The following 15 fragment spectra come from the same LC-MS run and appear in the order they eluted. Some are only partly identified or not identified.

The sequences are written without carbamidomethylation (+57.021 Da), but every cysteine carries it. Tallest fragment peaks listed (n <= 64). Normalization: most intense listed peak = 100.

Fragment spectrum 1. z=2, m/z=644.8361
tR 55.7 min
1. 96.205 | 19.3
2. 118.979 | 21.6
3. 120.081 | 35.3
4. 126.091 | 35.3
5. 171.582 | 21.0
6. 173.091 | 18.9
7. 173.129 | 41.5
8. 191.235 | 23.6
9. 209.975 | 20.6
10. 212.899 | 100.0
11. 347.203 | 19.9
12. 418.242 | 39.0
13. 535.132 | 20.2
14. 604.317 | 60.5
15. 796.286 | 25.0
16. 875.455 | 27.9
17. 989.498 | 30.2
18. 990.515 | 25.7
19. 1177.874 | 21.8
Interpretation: ADINTK[Acetyl]WAATR
Conf.: 85%
Other possibilities: none of these (prob. 15%)
Elemental formula: C56H89N17O18
Precursor neutral mass: 1287.658 Da
Fragment annotation:
126.091: imm K(ac)-NH3
347.203: y3
418.242: y4
604.317: y5
989.498: y8

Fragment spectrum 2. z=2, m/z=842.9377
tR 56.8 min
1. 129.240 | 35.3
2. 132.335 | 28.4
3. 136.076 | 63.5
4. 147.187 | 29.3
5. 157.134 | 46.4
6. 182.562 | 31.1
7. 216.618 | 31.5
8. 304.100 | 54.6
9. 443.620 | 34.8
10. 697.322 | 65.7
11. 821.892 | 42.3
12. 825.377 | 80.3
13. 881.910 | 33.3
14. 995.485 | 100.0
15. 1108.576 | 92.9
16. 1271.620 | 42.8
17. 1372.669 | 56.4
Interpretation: AIQTYLK[Acetyl]QTGNSYR
Conf.: 90%
Other possibilities: n/a
Elemental formula: C74H117N21O24
From protein: Protein mono-ADP-ribosyltransferase PARP3 (Parp3, Q3ULW8)
Precursor neutral mass: 1683.861 Da
Fragment annotation:
136.076: imm Y
157.134: a2
697.322: y6
825.377: y7
995.485: y8
1108.576: y9
1271.620: y10
1372.669: y11

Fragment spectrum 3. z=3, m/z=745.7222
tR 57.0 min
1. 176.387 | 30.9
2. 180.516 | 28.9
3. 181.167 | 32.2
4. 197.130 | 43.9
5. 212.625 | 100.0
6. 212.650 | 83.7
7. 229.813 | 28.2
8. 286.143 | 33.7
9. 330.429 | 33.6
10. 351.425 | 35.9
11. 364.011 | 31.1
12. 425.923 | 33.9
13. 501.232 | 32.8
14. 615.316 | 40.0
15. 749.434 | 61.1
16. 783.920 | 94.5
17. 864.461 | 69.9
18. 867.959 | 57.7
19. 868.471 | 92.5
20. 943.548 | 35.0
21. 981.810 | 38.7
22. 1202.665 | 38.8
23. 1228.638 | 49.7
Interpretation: LGQSDPAPLQHQVDIYQK[Acetyl]R
Conf.: 90%
Other possibilities: n/a
Elemental formula: C98H155N29O31
Precursor neutral mass: 2234.145 Da
Fragment annotation:
501.232: b5
749.434: y5
783.920: y12(2+)
864.461: y6
867.959: y14(2+)
1228.638: y9

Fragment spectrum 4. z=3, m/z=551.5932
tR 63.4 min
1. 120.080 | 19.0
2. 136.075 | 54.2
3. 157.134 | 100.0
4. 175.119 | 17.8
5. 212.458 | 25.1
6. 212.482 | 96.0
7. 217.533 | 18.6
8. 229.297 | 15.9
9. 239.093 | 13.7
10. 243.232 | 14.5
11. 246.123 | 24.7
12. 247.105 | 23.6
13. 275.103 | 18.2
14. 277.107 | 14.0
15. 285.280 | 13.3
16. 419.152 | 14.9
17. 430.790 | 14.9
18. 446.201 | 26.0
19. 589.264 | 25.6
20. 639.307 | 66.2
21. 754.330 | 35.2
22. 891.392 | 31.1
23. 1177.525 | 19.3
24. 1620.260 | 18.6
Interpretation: AIQYGASAHDWMFR
Conf.: 90%
Other possibilities: n/a
Elemental formula: C75H105N21O20S
From protein: Branched-chain-amino-acid aminotransferase, mitochondrial (Bcat2, O35855)
Precursor neutral mass: 1651.758 Da
Fragment annotation:
120.080: imm F
136.075: imm Y
157.134: a2
175.119: y1
446.201: y6(2+)
589.264: y10(2+)
639.307: y4
754.330: y5
891.392: y6
1177.525: y10

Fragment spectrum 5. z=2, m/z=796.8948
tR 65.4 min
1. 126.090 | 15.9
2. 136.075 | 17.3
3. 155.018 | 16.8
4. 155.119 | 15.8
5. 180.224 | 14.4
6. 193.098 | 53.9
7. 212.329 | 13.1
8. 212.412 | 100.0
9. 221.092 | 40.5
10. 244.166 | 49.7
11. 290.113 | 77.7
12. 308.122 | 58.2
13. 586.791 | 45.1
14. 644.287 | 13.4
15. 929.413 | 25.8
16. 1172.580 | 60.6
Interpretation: GYSIPECQK[Acetyl]MLPK
Conf.: 90%
Other possibilities: n/a
Elemental formula: C70H113N17O21S2
From protein: Citrate synthase, mitochondrial (Cs, Q9CZU6)
Precursor neutral mass: 1591.775 Da
Fragment annotation:
126.090: imm K(ac)-NH3
136.075: imm Y
193.098: a2
221.092: b2
244.166: y2
290.113: b3-H2O
308.122: b3
586.791: y9(2+)
1172.580: y9

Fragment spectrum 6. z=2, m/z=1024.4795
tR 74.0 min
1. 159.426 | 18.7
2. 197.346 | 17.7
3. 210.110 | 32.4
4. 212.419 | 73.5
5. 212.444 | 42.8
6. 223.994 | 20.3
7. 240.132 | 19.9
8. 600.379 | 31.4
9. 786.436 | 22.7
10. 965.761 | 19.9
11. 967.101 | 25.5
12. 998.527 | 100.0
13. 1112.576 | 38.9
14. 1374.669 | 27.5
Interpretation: GTVCAANDFNPDADAK[Acetyl]ALR
Conf.: 90%
Other possibilities: n/a
Elemental formula: C85H134N26O31S
Precursor neutral mass: 2046.944 Da
Fragment annotation:
240.132: b3-H2O
600.379: y5
786.436: y7
998.527: y9
1112.576: y10
1374.669: y12

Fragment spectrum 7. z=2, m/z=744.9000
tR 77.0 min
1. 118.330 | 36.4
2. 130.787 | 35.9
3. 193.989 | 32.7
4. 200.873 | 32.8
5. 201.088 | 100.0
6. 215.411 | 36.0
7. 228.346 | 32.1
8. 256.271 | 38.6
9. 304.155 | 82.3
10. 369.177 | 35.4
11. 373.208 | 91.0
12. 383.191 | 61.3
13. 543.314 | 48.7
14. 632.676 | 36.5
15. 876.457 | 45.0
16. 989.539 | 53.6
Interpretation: AELSVIFADK[Acetyl]PEK
Conf.: 90%
Other possibilities: n/a
Elemental formula: C68H109N15O22
From protein: Long-chain-fatty-acid--CoA ligase 1 (Acsl1, P41216)
Precursor neutral mass: 1487.785 Da
Fragment annotation:
201.088: b2
373.208: y3
383.191: b4-H2O
543.314: y4
876.457: y7
989.539: y8

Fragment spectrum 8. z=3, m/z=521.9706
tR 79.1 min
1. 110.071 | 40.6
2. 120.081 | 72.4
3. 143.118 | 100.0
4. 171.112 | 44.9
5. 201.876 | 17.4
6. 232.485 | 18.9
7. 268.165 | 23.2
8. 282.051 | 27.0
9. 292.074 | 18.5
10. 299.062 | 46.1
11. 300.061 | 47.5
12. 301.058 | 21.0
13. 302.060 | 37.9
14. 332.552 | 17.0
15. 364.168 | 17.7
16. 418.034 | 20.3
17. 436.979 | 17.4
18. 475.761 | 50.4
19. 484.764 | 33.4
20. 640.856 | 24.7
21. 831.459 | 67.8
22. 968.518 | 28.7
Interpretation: GLLGGVVHTVQNTLR
Conf.: 90%
Other possibilities: n/a
Elemental formula: C68H118N22O20
From protein: Perilipin-1 (Plin1, Q8CGN5)
Precursor neutral mass: 1562.890 Da
Fragment annotation:
110.071: imm H
143.118: a2
171.112: b2
475.761: y8-H2O(2+)
484.764: y8(2+)
640.856: y12(2+)
831.459: y7
968.518: y8

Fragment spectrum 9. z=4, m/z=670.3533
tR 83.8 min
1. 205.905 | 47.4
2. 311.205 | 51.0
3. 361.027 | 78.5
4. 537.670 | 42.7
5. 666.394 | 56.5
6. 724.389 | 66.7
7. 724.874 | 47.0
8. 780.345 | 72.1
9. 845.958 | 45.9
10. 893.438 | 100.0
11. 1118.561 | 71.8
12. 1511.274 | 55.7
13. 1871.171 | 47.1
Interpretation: AVEHLDDLPGALSELSDLHAHK[Acetyl]LR
Conf.: 60%
Other possibilities: none of these (prob. 40%)
Precursor neutral mass: 2677.384 Da
Fragment annotation:
666.394: y5
724.389: y12(2+)
780.345: b7
893.438: b8
1118.561: b11

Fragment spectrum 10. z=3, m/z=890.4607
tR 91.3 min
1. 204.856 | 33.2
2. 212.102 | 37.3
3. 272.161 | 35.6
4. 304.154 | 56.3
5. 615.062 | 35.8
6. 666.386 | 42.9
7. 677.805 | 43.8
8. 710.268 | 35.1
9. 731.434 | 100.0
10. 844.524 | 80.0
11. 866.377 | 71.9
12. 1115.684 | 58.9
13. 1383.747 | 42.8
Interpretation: GVHAEEGWPNSAYGVTK[Acetyl]IGVTVLSR
Conf.: 60%
Other possibilities: none of these (prob. 40%)
Precursor neutral mass: 2668.360 Da
Fragment annotation:
212.102: PN internal
272.161: TK[Acetyl] internal
731.434: y7
844.524: y8
866.377: b8
1115.684: y10

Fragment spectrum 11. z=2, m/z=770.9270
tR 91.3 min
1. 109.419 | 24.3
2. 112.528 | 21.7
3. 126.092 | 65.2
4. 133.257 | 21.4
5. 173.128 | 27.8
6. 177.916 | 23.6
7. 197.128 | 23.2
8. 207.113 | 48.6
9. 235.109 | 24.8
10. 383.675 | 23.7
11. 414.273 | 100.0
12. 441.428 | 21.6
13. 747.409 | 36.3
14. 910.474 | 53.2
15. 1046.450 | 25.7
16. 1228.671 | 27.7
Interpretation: SFLK[Acetyl]LYTTMPVAK
Conf.: 90%
Other possibilities: n/a
Elemental formula: C73H117N15O19S
From protein: Eukaryotic translation initiation factor 3 subunit L (Eif3l, Q8QZY1)
Precursor neutral mass: 1539.839 Da
Fragment annotation:
126.092: imm K(ac)-NH3
197.128: PV internal
207.113: a2
235.109: b2
414.273: y4
747.409: y7
910.474: y8

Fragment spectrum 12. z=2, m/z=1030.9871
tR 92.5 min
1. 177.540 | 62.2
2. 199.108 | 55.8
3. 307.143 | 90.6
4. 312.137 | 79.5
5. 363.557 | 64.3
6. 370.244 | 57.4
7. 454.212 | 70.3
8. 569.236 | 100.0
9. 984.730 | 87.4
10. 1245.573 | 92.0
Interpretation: TPMTSQK[Acetyl]TFESLVDFCK
Conf.: 90%
Other possibilities: n/a
Elemental formula: C90H141N21O30S2
From protein: Hydroxyacyl-coenzyme A dehydrogenase, mitochondrial (Hadh, Q61425)
Precursor neutral mass: 2059.960 Da
Fragment annotation:
199.108: b2
307.143: y2
312.137: b3-H2O
454.212: y3
569.236: y4
1245.573: y10

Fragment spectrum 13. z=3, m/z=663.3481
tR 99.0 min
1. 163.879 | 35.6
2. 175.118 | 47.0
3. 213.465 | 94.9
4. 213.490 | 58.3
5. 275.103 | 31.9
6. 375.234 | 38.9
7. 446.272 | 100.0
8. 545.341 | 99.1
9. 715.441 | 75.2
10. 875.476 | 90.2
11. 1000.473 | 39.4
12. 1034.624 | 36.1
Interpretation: SLHTLFGDELCK[Acetyl]VASLR
Conf.: 90%
Other possibilities: n/a
Elemental formula: C87H142N24O27S
From protein: Albumin (ALB, P02769)
Precursor neutral mass: 1987.022 Da
Fragment annotation:
175.118: y1
375.234: y3
446.272: y4
545.341: y5
715.441: y6
875.476: y7
1000.473: b9

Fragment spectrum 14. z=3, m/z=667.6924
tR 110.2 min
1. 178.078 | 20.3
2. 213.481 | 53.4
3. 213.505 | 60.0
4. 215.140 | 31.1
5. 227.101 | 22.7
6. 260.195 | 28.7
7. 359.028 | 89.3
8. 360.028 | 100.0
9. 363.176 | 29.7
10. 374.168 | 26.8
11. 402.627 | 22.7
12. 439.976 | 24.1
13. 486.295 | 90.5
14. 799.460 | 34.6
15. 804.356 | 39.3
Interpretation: ITPFEEK[Acetyl]MIAEAIPELK
Conf.: 90%
Other possibilities: n/a
Elemental formula: C92H149N19O28S
From protein: Malate dehydrogenase, mitochondrial (Mdh2, P08249)
Precursor neutral mass: 2000.055 Da
Fragment annotation:
215.140: b2
260.195: y2
374.168: PFE internal
486.295: y4
799.460: y7
804.356: PFEEK[Acetyl]M internal

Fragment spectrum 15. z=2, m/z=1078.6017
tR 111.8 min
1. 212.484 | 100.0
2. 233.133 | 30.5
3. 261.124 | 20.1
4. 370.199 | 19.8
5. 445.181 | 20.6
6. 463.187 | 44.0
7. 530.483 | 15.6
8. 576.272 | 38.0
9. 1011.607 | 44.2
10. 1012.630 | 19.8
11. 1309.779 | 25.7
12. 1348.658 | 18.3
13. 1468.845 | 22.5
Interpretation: M[Oxidation]ISDLIASGIQPLQNLSVLK
Conf.: 90%
Other possibilities: n/a
Elemental formula: C95H166N24O30S
From protein: Maleylacetoacetate isomerase (Gstz1, Q9WVL0)
Precursor neutral mass: 2155.189 Da
Fragment annotation:
233.133: a2
261.124: b2
445.181: b4-H2O
463.187: b4
576.272: b5
1011.607: y9
1309.779: y12

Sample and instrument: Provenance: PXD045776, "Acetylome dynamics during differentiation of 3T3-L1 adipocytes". Organism of origin: Mus musculus. Recorded for this sample: strain: 3T3-L1; material: differentiating adipocyte cells; extract: acetyl-lysine peptide immunoaffinity enrichment. The protease here was trypsin. Mass spectrometer: Q Exactive HF.